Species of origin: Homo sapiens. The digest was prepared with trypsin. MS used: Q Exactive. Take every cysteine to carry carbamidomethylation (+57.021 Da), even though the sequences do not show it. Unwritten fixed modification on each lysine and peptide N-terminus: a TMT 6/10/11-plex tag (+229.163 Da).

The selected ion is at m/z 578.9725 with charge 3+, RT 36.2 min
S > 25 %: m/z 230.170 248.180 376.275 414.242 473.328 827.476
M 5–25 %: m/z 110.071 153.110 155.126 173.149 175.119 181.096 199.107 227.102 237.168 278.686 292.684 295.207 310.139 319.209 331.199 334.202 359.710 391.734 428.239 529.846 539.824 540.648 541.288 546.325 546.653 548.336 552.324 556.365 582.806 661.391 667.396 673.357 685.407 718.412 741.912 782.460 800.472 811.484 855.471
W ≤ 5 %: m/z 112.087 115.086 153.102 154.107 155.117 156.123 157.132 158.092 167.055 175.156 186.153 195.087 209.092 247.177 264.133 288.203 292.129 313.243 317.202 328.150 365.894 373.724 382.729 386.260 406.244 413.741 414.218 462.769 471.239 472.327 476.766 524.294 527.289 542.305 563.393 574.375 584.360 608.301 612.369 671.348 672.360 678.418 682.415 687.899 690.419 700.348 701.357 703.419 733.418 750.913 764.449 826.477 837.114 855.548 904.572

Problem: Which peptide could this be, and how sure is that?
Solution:
1. LY(ph)RLPET(ph)PK, probability 0.98

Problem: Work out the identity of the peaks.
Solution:
- y2, 473.33
- whole tag, 230.17
- a4, 827.48
- y1, 376.28
- b4, 855.47
- b4++, 428.24
- y3-H3PO4, 556.37
- y5-H3PO4, 782.46
- y4-H3PO4, 685.41
- y2++, 237.17
- b7-H3PO4++, 582.81
- y5-H3PO4++, 391.73
- b6++, 541.29
- y3-H3PO4++, 278.69
- imm R-NH3, 112.09
- b5++, 476.77

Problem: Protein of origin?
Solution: Glycylpeptide N-tetradecanoyltransferase 1 (NMT1, P30419), residues 326 to 334.

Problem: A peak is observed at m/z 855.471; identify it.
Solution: m/z 855.471 is identified as b4, representing the first 4 residues (LYRL), charge 1+.

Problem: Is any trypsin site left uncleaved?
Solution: n = 1; after R3.